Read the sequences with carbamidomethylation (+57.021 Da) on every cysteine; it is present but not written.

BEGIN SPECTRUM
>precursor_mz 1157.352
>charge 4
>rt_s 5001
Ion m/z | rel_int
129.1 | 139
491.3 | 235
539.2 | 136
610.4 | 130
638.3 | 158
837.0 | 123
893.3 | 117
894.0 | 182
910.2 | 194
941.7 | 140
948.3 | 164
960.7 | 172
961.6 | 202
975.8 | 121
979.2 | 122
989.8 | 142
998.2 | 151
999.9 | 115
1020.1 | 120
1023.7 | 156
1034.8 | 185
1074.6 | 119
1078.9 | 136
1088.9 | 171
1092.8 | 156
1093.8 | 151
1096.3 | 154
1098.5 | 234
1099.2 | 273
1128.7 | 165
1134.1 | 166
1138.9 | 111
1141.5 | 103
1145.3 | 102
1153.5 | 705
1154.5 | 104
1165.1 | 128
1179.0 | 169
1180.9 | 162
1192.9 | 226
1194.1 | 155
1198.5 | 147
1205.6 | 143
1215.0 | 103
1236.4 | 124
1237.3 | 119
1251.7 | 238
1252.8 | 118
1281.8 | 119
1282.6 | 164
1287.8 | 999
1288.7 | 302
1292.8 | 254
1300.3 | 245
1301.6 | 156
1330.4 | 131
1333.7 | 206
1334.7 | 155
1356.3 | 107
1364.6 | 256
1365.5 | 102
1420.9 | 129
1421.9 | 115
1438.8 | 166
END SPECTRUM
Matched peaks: 960.7 -> y8, 1088.9 -> y9 +K, 1251.7 -> y10 +Y, 1034.8 -> y17++, 1099.2 -> y18++ +E, 1236.4 -> y20++ +NC, 1300.3 -> y21++ +Q, 1364.6 -> y22++ +K, 1098.5 -> y27+++, 1141.5 -> y28+++ +E, 1287.8 -> y32+++, 491.3 -> b4, 638.3 -> b5 +F, 1333.7 -> b11, 837.0 -> b14++ +PQN, 1215.0 -> b20++, 1420.9 -> y23++ or y12-NH3, 1252.8 -> y10 iso1, 1334.7 -> b11 iso1
What it could be:
1) VFDEFKPLVEEPQNLIKQNCELFEQLGEYKFQNALLVR isolated at M+1 (45%)
2) VFDEFKPLVEEPQNLIKQNCELFEQLGEYKFQ[Deamidated]NALLVR (20%)
3) VFDEFKPLVEEPQNLIKQNCELFEQLGEYKFQN[Deamidated]ALLVR (10%)
4) something else (25%)

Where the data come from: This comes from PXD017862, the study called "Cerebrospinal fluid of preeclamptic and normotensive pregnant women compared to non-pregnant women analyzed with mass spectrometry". Taxon: Homo sapiens. Sample details: material: cerebrospinal fluid. Enzyme used for proteolysis: trypsin. Acquisition details: instrument Orbitrap Fusion Lumos, fragmentation HCD. Fragment m/z values are accurate only to about 0.5.